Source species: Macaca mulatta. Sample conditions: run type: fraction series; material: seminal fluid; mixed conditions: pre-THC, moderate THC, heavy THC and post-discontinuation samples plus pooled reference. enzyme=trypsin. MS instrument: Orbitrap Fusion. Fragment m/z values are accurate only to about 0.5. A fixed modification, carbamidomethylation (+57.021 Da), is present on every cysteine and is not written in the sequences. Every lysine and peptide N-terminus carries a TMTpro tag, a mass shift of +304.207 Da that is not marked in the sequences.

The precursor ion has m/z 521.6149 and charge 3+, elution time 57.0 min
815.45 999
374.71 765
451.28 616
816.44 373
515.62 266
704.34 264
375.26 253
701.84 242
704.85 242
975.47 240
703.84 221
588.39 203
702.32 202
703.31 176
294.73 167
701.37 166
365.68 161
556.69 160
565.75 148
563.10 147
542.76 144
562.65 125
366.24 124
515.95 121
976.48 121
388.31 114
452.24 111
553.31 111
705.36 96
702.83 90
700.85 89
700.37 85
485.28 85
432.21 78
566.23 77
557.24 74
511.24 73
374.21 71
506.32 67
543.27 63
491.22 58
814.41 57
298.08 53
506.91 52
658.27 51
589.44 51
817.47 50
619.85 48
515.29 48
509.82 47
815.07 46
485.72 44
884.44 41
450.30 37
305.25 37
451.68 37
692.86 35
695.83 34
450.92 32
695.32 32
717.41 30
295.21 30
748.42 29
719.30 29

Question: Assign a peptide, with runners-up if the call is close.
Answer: TFFDCHK [strong, 95%]

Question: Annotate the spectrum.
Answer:
294.73,y2++
374.71,y3++
432.21,y4++
451.28,y1+
515.95,p-H2O+++
553.31,b2+
556.69,b6++
588.39,y2+
589.44,y2+ isotope
700.37,b3+
748.42,y3+
815.45,b4+
816.44,b4+ isotope
975.47,b5+
976.48,b5+ isotope

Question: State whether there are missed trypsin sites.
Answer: Missed cleavages: none.